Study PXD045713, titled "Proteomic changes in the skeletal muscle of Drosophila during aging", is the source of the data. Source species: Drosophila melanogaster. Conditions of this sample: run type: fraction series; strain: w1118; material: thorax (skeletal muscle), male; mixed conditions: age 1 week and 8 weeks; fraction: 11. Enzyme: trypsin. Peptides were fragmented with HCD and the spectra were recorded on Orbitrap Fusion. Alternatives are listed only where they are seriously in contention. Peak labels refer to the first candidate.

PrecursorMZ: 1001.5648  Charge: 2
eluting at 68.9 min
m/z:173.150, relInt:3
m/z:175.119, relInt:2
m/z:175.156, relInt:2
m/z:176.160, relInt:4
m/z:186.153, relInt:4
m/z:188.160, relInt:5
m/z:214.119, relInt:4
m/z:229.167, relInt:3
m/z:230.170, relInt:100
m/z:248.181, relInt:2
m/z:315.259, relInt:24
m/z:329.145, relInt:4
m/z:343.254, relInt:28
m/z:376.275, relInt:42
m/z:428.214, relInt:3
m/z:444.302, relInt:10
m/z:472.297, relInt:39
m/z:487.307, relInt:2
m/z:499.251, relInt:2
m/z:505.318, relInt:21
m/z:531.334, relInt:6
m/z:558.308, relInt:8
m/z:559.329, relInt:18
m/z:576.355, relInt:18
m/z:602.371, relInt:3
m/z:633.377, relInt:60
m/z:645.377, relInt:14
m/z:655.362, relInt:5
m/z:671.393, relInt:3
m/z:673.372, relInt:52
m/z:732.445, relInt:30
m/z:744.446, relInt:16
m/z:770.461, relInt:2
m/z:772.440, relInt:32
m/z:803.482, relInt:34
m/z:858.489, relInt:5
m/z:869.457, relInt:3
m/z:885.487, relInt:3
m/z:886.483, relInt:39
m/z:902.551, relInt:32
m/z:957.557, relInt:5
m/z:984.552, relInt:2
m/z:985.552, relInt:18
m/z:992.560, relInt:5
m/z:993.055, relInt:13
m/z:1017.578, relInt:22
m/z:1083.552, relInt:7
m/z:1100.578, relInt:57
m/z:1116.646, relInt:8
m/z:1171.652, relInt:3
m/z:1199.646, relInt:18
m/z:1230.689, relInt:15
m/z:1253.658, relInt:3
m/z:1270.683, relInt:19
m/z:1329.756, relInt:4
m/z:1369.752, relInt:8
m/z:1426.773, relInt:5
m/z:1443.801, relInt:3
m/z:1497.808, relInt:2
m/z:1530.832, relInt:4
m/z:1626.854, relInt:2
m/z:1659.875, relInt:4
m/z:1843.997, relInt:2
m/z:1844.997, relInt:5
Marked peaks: 376.275 -> y1 +K[TMT6plex], 505.318 -> y2 +E, 576.355 -> y3 +A, 633.377 -> y4 +G, 732.445 -> y5 +V, 803.482 -> y6 +A, 902.551 -> y7 +V, 1017.578 -> y8 +D, 1116.646 -> y9 +V, 1230.689 -> y10 +N, 1329.756 -> y11 +V, 1443.801 -> y12 +N, 1530.832 -> y13 +S, 1659.875 -> y14 +E, 343.254 -> b1 +[TMT6plex]-I, 472.297 -> b2 +E, 559.329 -> b3 +S, 673.372 -> b4 +N, 772.440 -> b5 +V, 886.483 -> b6 +N, 985.552 -> b7 +V, 1100.578 -> b8 +D, 1199.646 -> b9 +V, 1270.683 -> b10 +A, 1369.752 -> b11 +V, 1426.773 -> b12 +G, 1497.808 -> b13 +A, 1626.854 -> b14 +E, 487.307 -> y2-18, 655.362 -> b4-18, 869.457 -> b6-17, 1083.552 -> b8-17, 1253.658 -> b10-17, 315.259 -> a1, 444.302 -> a2, 531.334 -> a3, 645.377 -> a4, 744.446 -> a5, 858.489 -> a6, 957.557 -> a7, 1171.652 -> a9, 992.560 -> prec-18^2, 993.055 -> prec-17^2, 214.119 -> internal-NV, 329.145 -> internal-NVD, 428.214 -> internal-VNVD, 230.170 -> tag ion
Hits:
  [TMT6plex]-IESNVNVDVAVGAEK[TMT6plex] | 0.99
Theoretical neutral mass: 2001.1148 Da
Matched intensity: 94%
Protein match: Stretchin-Mlck, isoform U (Strn-Mlck, A0A0B4KG35)
Residues the ladder does not order: none